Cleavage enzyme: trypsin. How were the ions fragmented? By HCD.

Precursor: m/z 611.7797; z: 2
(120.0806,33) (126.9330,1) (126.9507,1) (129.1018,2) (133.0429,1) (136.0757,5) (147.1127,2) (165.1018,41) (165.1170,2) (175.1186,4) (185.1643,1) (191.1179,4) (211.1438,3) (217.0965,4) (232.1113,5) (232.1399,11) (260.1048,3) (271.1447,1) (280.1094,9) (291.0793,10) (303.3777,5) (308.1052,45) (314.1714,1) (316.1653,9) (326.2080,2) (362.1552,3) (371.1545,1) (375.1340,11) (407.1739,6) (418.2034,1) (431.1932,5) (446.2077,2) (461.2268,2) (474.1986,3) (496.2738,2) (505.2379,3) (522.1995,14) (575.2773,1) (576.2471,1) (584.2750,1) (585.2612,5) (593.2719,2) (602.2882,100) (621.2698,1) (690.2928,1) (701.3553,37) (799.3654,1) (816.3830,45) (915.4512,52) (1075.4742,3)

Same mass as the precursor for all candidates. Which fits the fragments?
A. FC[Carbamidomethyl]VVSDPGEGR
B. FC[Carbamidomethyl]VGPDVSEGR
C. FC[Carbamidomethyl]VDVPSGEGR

(C)
Matched ions (b and y): 9 for A, 7 for B and 13 for C.

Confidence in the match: 0.99
Peak identities: 602.2882 y6, 915.4512 y9, 816.3830 y8, 308.1052 b2, 701.3553 y7, 120.0806 imm. F, 522.1995 b4, 232.1399 y2, 375.1340 int C[Carbamidomethyl]VD, 280.1094 a2, 407.1739 b3, 232.1113 int C[Carbamidomethyl]V-CO, 585.2612 y6-NH3, 175.1186 y1, 1075.4742 y10, 505.2379 y5, 260.1048 int C[Carbamidomethyl]V, 474.1986 int C[Carbamidomethyl]VDV, 593.2719 a5, 621.2698 b5, 418.2034 y4, 133.0429 imm. C(cam), 314.1714 int VDV, 584.2750 y6-H2O, 371.1545 int PSGE